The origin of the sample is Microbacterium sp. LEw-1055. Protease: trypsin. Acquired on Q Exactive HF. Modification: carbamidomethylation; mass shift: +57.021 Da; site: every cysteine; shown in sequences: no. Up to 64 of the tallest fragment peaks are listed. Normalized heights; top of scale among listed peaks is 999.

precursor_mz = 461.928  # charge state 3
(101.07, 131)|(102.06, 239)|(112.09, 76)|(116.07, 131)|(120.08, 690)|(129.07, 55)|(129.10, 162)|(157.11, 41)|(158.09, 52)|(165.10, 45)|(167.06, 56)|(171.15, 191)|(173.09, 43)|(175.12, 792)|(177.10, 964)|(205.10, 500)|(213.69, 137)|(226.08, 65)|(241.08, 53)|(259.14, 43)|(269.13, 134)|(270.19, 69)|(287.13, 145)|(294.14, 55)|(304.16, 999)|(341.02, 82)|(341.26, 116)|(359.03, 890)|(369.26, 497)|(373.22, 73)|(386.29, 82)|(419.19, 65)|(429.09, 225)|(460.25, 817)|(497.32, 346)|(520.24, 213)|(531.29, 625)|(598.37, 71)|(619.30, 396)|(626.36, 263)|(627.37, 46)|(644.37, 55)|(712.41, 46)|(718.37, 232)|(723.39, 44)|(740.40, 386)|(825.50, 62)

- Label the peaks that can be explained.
  m/z 175.12: y1
m/z 304.16: y2
m/z 460.25: y4
m/z 531.29: y5
m/z 644.37: y6
m/z 270.19: b2
m/z 369.26: b3
m/z 497.32: b4
m/z 626.36: b5
m/z 740.40: b6
m/z 157.11: y1-H2O
m/z 158.09: y1-NH3
m/z 287.13: y2-NH3
m/z 723.39: b6-NH3
m/z 341.26: a3
m/z 598.37: a5
m/z 712.41: a6
m/z 129.07: int AG
m/z 101.07: immonium Q
m/z 102.06: immonium E
m/z 112.09: immonium R-NH3

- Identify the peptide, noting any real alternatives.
  * RLVQENLAGVER 99%

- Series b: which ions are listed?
  b2, b3, b4, b5 and b6.

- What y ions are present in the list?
  y1, y2, y4, y5 and y6.

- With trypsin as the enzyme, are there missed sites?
  1 missed: after R1.